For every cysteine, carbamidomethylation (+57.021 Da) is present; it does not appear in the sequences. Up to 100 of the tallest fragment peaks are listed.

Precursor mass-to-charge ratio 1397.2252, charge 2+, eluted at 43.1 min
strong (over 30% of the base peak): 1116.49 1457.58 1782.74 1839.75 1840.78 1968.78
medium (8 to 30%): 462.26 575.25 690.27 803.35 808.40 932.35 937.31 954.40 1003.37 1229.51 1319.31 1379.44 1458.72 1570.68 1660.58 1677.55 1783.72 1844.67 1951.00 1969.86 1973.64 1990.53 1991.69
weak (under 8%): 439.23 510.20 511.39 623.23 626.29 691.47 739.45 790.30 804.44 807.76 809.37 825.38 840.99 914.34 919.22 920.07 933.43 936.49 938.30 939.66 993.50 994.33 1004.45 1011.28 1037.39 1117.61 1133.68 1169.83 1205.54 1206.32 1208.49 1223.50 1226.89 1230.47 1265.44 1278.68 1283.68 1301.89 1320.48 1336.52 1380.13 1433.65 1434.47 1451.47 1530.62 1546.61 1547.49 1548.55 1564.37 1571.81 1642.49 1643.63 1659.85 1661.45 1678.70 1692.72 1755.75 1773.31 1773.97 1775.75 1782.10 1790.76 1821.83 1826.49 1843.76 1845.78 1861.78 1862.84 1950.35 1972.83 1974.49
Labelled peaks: 462.26 = y4 | 575.25 = y5 | 690.27 = y6 | 803.35 = y7 | 932.35 = y8 | 1003.37 = y9 | 1116.49 = y10 | 1229.51 = y11 | 1457.58 = y13 | 1570.68 = y14 | 1782.74 = y16 | 1839.75 = y17 | 1968.78 = y18 | 1283.68 = y24 2+ | 825.38 = b8 | 954.40 = b9 | 1011.28 = b10 | 1223.50 = b12 | 1336.52 = b13 | 1451.47 = b14 | 1677.55 = b16 | 1790.76 = b17 | 1861.78 = b18 | 914.34 = y8-H2O | 1821.83 = y17-H2O | 1951.00 = y18-H2O | 439.23 = b4-NH3 | 510.20 = b5-NH3 | 623.23 = b6-NH3 | 808.40 = b8-NH3 | 937.31 = b9-NH3 | 993.50 = b10-H2O | 994.33 = b10-NH3 | 1205.54 = b12-H2O | 1319.31 = b13-NH3 | 1433.65 = b14-H2O | 1546.61 = b15-H2O | 1659.85 = b16-H2O | 1660.58 = b16-NH3 | 1843.76 = b18-H2O | 1844.67 = b18-NH3 | 1972.83 = b19-H2O | 691.47 = y6 iso1 | 804.44 = y7 iso1 | 809.37 = b8-NH3 iso1 | 933.43 = y8 iso1 | 938.30 = b9-NH3 iso1 | 1004.45 = y9 iso1 | 1117.61 = y10 iso1 | 1230.47 = y11 iso1 | 1320.48 = b13-NH3 iso1 | 1458.72 = y13 iso1 | 1571.81 = y14 iso1 | 1661.45 = b16-NH3 iso1 | 1678.70 = b16 iso1 | 1783.72 = y16 iso1 | 1840.78 = y17 iso1 | 1845.78 = b18-NH3 iso1 | 1862.84 = b18 iso1 | 1969.86 = y18 iso1
Peptide candidates:
* QVIDALNAEGPDIDIILAEIDLPM(+15.99)AK [0.90]
Modified residues: oxidation on M24
Theoretical neutral mass: 2792.4518 Da
Mass error: -5.7 ppm
Matched intensity: 81%
Bond coverage: 15 of 25
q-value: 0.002
Order taken from the database: Q1-V2, I3-A8, P11-D12, P23-K26

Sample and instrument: Material from Arabidopsis thaliana was analysed. The sample: material: leaf; extract: anti-Myc immunoprecipitate, SDS-PAGE gel band. For digestion, trypsin was used. Recorded with CID fragmentation (instrument: LTQ Orbitrap). Fragments were measured at unit resolution, so match them within 0.5 m/z.